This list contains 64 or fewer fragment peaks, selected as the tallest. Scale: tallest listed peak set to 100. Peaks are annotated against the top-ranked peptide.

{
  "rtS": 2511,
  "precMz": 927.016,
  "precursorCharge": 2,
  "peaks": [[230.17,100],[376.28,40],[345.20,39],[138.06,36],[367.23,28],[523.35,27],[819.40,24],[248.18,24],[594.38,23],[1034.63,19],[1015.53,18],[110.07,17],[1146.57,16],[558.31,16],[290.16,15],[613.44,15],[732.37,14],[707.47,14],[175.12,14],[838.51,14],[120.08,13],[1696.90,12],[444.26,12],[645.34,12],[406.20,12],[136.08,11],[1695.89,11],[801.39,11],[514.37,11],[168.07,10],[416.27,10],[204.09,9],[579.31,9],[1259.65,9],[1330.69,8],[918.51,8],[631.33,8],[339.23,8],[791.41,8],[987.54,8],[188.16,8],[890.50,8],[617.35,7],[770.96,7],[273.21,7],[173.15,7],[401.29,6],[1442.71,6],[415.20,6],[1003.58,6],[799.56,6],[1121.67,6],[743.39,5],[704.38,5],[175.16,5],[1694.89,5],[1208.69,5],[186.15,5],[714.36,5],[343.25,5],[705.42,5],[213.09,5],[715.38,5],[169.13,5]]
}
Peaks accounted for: y1 (376.28), y2 (523.35), y3 (594.38), y4 (707.47), y5 (838.51), y7 (1034.63), y9 (1208.69), b1 (345.20), b2 (444.26), b3 (558.31), b4 (645.34), b5 (732.37), b6 (819.40), b8 (1015.53), b9 (1146.57), b10 (1259.65), b11 (1330.69), b5-H2O (714.36), b6-H2O (801.39), a2 (416.27), a4 (617.35), a5 (704.38), a6 (791.41), prec-NH3^2 (918.51), internal SPVM (415.20), imm F (120.08), whole tag (230.17)
Potential peptides:
1) [TMT6plex]-DVNSSSPVMLAFK[TMT6plex] | high, 99%
Molecular formula: C77[13C]8H139N17[15N]2O24S
Calculated monoisotopic mass: 1852.0170 Da
Bond coverage: 11 of 12
Protein match: Translin-associated protein X (TSNAX, Q99598)
Measured neutral mass: 1852.017 Da
Order not shown by the fragments: P7-V8

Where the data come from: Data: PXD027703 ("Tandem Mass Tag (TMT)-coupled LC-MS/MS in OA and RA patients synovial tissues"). Taxon: Homo sapiens. The proteins had been digested by trypsin. Spectra were acquired by HCD fragmentation; the instrument was Q Exactive.